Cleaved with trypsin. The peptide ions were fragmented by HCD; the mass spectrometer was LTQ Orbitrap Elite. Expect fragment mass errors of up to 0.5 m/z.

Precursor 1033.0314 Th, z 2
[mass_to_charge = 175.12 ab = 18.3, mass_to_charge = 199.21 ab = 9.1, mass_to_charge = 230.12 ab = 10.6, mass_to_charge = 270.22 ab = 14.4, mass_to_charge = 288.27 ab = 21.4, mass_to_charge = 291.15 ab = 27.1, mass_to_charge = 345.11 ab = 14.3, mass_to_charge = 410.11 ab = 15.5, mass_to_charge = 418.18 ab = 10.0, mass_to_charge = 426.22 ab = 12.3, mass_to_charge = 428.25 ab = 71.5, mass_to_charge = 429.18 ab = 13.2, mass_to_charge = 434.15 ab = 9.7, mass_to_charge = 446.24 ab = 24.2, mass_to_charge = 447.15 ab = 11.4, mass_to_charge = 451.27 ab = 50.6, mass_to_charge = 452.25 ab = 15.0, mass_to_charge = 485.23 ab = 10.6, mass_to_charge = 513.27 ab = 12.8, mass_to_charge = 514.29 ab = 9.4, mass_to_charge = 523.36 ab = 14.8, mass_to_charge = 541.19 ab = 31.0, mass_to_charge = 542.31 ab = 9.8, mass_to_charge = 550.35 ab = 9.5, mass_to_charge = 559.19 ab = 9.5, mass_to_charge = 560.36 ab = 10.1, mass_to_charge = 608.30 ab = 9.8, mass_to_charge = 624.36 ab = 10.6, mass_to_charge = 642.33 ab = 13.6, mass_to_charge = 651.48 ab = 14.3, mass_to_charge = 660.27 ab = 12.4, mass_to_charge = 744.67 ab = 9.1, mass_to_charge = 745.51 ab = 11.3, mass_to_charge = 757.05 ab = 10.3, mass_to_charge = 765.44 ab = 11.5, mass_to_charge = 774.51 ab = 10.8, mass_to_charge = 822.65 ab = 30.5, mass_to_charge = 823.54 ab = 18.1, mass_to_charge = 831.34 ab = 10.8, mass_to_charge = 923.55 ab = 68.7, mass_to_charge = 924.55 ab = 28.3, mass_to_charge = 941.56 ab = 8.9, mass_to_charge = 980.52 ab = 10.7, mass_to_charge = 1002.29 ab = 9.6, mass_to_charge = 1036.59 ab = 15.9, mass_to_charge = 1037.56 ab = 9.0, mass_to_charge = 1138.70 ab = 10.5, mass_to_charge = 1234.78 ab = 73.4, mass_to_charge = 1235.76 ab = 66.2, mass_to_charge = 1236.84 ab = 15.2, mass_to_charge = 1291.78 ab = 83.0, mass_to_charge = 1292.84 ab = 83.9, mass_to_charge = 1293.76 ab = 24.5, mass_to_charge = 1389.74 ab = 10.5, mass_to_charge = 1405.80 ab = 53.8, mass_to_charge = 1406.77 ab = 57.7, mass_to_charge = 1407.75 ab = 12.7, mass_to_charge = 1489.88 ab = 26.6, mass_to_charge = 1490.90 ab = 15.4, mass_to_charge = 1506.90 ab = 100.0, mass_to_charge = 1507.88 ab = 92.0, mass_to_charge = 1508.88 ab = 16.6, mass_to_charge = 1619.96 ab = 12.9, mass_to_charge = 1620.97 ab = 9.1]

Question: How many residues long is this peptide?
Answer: It contains 20 residues.

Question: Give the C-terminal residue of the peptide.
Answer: Arginine, R.

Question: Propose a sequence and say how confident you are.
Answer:
#1 DTAGTITNGPTLTGNTVYLR 99%

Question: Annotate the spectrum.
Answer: [(175.12, "y1"), (199.21, "b2-18"), (270.22, "b3-18 or y2-18"), (288.27, "y2 or b3"), (345.11, "b4"), (418.18, "a5"), (428.25, "b5-18"), (429.18, "b5-18 iso1"), (446.24, "b5"), (451.27, "y3"), (452.25, "y3 iso1"), (541.19, "b6-18"), (542.31, "b6-18 iso1"), (550.35, "y4"), (559.19, "b6"), (642.33, "b7-18"), (651.48, "y5"), (660.27, "b7"), (765.44, "y6"), (774.51, "b8"), (822.65, "y7"), (823.54, "y7 iso1"), (831.34, "b9"), (923.55, "y8"), (924.55, "y8 iso1"), (1036.59, "y9"), (1037.56, "y9 iso1"), (1234.78, "y11"), (1235.76, "y11 iso1"), (1291.78, "y12"), (1292.84, "y12 iso1"), (1405.80, "y13"), (1406.77, "y13 iso1"), (1506.90, "y14"), (1507.88, "y14 iso1"), (1619.96, "y15"), (1620.97, "y15 iso1")]

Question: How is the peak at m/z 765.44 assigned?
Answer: The signal at m/z 765.44 corresponds to y6, namely the last 6 residues (NTVYLR), charge 1+.

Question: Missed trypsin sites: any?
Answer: None present.

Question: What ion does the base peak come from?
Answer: That's y14 at m/z 1506.90, in other words the last 14 residues (TNGPTLTGNTVYLR), charge 1+.